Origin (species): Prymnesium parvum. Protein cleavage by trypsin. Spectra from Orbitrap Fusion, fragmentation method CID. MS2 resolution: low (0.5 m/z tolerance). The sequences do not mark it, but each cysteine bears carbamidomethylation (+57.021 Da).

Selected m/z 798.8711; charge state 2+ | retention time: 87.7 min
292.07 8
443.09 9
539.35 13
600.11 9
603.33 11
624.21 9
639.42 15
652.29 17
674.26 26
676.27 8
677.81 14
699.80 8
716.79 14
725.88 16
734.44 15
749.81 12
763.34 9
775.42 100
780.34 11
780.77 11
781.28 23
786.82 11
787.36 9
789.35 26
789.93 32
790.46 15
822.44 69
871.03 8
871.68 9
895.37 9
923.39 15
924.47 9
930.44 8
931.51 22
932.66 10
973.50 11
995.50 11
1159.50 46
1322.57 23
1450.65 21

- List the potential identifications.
  RSPFDATPTWYQQ
Reliability: 99%
Other candidates: n/a

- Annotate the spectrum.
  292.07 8 ?
443.09 9 ?
539.35 13 ?
600.11 9 ?
603.33 11 b5
624.21 9 y4
639.42 15 ?
652.29 17 ?
674.26 26 b6
676.27 8 ?
677.81 14 ?
699.80 8 ?
716.79 14 ?
725.88 16 b12++
734.44 15 ?
749.81 12 ?
763.34 9 ?
775.42 100 b7
780.34 11 ?
780.77 11 ?
781.28 23 ?
786.82 11 ?
787.36 9 ?
789.35 26 ?
789.93 32 p-H2O++
790.46 15 ?
822.44 69 y6
871.03 8 ?
871.68 9 ?
895.37 9 ?
923.39 15 y7
924.47 9 y7 13C
930.44 8 ?
931.51 22 ?
932.66 10 ?
973.50 11 b9
995.50 11 ?
1159.50 46 b10
1322.57 23 b11
1450.65 21 b12

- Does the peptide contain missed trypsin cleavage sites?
  n = 1; after R1.